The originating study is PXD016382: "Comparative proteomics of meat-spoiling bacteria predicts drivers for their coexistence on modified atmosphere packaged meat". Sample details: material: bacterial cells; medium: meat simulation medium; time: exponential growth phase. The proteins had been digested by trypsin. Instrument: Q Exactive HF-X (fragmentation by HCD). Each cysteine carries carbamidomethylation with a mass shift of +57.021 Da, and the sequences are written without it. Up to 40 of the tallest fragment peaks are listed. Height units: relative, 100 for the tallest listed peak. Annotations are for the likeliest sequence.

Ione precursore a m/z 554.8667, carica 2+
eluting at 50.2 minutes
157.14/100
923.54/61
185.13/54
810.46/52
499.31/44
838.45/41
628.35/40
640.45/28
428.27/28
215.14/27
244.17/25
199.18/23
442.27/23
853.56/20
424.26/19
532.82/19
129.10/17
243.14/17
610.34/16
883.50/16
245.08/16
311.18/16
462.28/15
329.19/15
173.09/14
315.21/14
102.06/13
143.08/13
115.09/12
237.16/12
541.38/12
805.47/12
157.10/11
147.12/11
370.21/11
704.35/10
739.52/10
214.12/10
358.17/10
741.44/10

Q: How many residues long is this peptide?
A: A total of 11 residues.

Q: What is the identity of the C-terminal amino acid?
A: Lysine, symbol K.

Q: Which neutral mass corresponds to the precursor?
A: 1107.719 Da, found by subtracting 1.00728 from the m/z and multiplying the difference by 2.

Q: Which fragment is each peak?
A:
y1	147.12
y2	244.17
y3	315.21
y5	541.38
y6	640.45
y7	739.52
y8	853.56
b2	157.10
b4	370.21
a2	129.10

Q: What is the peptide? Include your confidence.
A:
1) VGVNVVIIAPK: near certain

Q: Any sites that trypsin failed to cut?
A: The peptide contains none.

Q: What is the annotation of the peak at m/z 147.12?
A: m/z 147.12 represents y1, namely the last residue (K), charge 1+.

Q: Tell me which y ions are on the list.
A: y1, y2, y3, y5, y6, y7 and y8.